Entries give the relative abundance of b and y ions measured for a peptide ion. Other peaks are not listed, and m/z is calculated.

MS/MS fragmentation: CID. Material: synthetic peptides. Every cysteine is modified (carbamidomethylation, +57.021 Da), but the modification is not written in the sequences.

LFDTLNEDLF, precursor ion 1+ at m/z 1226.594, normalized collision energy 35
477.234,20 b4
590.318,60 b5
637.283,60 y5
704.361,50 b6
750.367,40 y6
833.404,150 b7
851.415,30 y7
948.431,480 b8
966.441,50 y8
1061.515,999 b9
1113.510,10 y9

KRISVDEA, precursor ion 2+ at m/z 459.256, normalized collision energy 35
219.098,200 y2
243.163,10 b4++
285.203,80 b2
292.698,30 b5++
334.124,80 y3
350.211,659 b6++
395.209,20 y7++
398.287,50 b3
414.732,909 b7++
433.193,30 y4
485.319,70 b4
520.225,20 y5
584.388,340 b5
633.309,40 y6
699.415,999 b6
789.410,60 y7
828.457,50 b7

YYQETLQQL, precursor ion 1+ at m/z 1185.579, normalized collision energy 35
388.219,40 y3
455.193,90 b3
501.303,20 y4
584.235,90 b4
602.351,70 y5
685.283,140 b5
731.393,40 y6
798.367,549 b6
859.452,110 y7
926.425,649 b7
1022.515,10 y8
1054.484,999 b8

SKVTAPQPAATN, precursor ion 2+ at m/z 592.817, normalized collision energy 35
216.134,50 b2
234.108,70 y2
305.146,60 y3
315.203,60 b3
356.703,10 b7++
376.183,10 y4
405.229,20 b8++
416.250,180 b4
473.235,519 y5
476.267,60 b10++
487.287,749 b5
526.790,470 b11++
549.301,260 y11++
584.340,999 b6
601.294,50 y6
698.347,839 y7
712.399,609 b7
769.384,300 y8
809.452,220 b8
870.432,90 y9
880.489,300 b9
951.526,320 b10
969.500,130 y10
1052.573,110 b11

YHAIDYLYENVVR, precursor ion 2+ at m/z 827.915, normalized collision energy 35
274.187,30 y2
301.130,500 b2
372.167,390 b3
373.256,70 y3
485.251,140 b4
487.299,130 y4
584.769,20 b9++
585.793,20 y9++
600.278,230 b5
616.341,170 y5
746.383,310 y12++
763.341,290 b6
779.405,450 y6
876.425,310 b7
892.489,330 y7
1039.488,150 b8
1055.552,490 y8
1168.531,110 b9
1170.579,739 y9
1282.574,30 b10
1283.663,480 y10
1354.700,999 y11
1381.642,70 b11
1480.711,80 b12

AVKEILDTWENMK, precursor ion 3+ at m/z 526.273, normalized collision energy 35
171.113,125 b2
261.123,42 y4++
278.153,83 y2
327.713,291 b6++
354.163,375 y5++
385.226,333 b7++
392.196,333 y3
404.687,666 y6++
428.250,42 b4
435.750,874 b8++
462.200,416 y7++
518.742,83 y8++
521.239,833 y4
541.334,458 b5
593.311,208 b10++
650.333,125 b11++
654.419,541 b6
703.853,999 y11++
707.318,833 y5
715.853,166 b12++
753.387,83 y12++
769.445,375 b7
808.366,291 y6
870.493,208 b8
923.393,250 y7

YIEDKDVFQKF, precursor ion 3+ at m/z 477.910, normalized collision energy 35
166.086,50 y1
277.155,170 b2
285.158,40 y4++
294.181,20 y2
382.677,20 b6++
406.197,20 b3
422.240,50 y3
432.211,30 b7++
456.253,80 y7++
513.766,110 y8++
569.308,849 y4
578.288,999 y9++
633.822,40 b10++
634.830,270 y10++
668.377,20 y5
764.346,20 b6
783.404,10 y6
863.415,20 b7

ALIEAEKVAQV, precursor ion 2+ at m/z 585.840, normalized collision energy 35
185.128,30 b2
246.145,100 y2
298.213,70 b3
317.182,70 y3
416.250,80 y4
427.255,220 b4
463.271,140 b9++
493.779,270 y9++
498.292,90 b5
527.301,999 b10++
544.345,80 y5
627.335,220 b6
673.388,130 y6
744.425,150 y7
755.430,120 b7
854.498,220 b8
873.468,190 y8
925.535,360 b9
986.552,50 y9
1053.594,60 b10

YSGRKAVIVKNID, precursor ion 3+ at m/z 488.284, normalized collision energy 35
247.129,62 y2
251.103,62 b2
296.664,31 b5++
332.182,156 b6++
351.213,94 y6++
361.172,31 y3
381.716,343 b7++
400.747,94 y7++
436.266,125 y8++
438.259,999 b8++
464.225,94 b4
500.314,31 y9++
551.840,312 b10++
578.364,31 y10++
588.335,562 y5
592.320,187 b5
606.875,312 y11++
608.862,156 b11++
650.391,531 y12++
663.357,94 b6
665.404,593 b12++
701.419,375 y6
762.426,125 b7
800.488,94 y7

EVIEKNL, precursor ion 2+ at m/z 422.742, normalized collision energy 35
132.102,97 y1
229.118,219 b2
246.145,73 y2
300.174,49 b5++
308.687,877 y5++
342.202,49 b3
357.195,49 b6++
358.221,49 y6++
374.240,779 y3
471.245,24 b4
503.282,999 y4
599.340,24 b5
616.366,609 y5
713.383,49 b6

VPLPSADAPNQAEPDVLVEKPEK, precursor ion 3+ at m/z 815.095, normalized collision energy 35
310.213,50 b3
373.208,50 y3
471.287,40 y8++
501.303,80 y4
565.334,20 b6
577.327,260 y10++
630.346,70 y5
641.848,20 y11++
677.367,20 y12++
680.361,70 b7
729.414,80 y6
751.398,190 b8
842.498,90 y7
846.944,90 y15++
848.451,30 b9
882.462,130 y16++
939.976,70 y17++
941.567,60 y8
962.494,40 b10
975.494,60 y18++
1019.010,80 y19++
1056.594,30 y9
1067.537,999 y20++
1090.553,40 b11
1124.079,150 y21++
1149.087,20 b22++
1153.646,460 y10
1161.590,30 b12
1172.605,20 y22++
1282.689,70 y11
1290.632,200 b13
1353.726,50 y12
1502.712,10 b15

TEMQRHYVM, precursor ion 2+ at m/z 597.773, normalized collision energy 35
231.098,30 b2
249.127,30 y2
392.182,50 b6++
412.190,10 y3
473.714,599 b7++
482.728,160 y7++
490.197,10 b4
523.248,999 b8++
547.250,30 y8++
549.249,30 y4
646.298,40 b5
705.350,40 y5
783.357,150 b6
833.409,30 y6
946.420,70 b7
964.449,50 y7

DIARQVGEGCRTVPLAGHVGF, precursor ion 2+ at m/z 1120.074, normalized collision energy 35
456.257,20 b4
459.235,10 y4
516.257,20 y5
584.315,20 b5
587.294,20 y6
683.383,20 b6
740.405,20 b7
797.430,130 y8
826.930,10 b15++
862.449,20 b16++
869.448,230 b8
890.960,40 b17++
896.499,30 y9
926.469,20 b9
959.489,60 b18++
970.500,30 y18++
997.547,30 y10
1006.018,60 y19++
1009.023,40 b19++
1037.534,110 b20++
1062.560,999 y20++
1086.500,20 b10
1153.648,20 y11
1242.601,20 b11
1313.678,10 y12
1370.700,290 y13
1442.717,20 b13
1499.742,20 y14
1556.764,50 y15
1655.832,30 y16
1783.891,30 y17

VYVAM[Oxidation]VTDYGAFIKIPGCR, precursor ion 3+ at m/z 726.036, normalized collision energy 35
245.116,20 y4++
263.139,190 b2
335.150,10 y2
362.207,100 b3
392.171,10 y3
422.247,10 y7++
433.245,40 b4
489.224,90 y4
495.781,40 y8++
531.300,20 y9++
559.811,60 y10++
580.280,70 b5
602.308,40 y5
641.342,160 y11++
679.348,140 b6
698.856,240 y12++
749.380,470 y13++
780.396,50 b7
787.900,30 b14++
798.914,320 y14++
843.487,40 y7
844.442,60 b15++
872.431,440 y15++
892.968,50 b16++
895.423,50 b8
907.950,749 y16++
921.479,10 b17++
957.484,999 y17++
990.555,20 y8
1039.016,20 y18++
1058.486,20 b9
1115.508,10 b10
1446.697,10 b13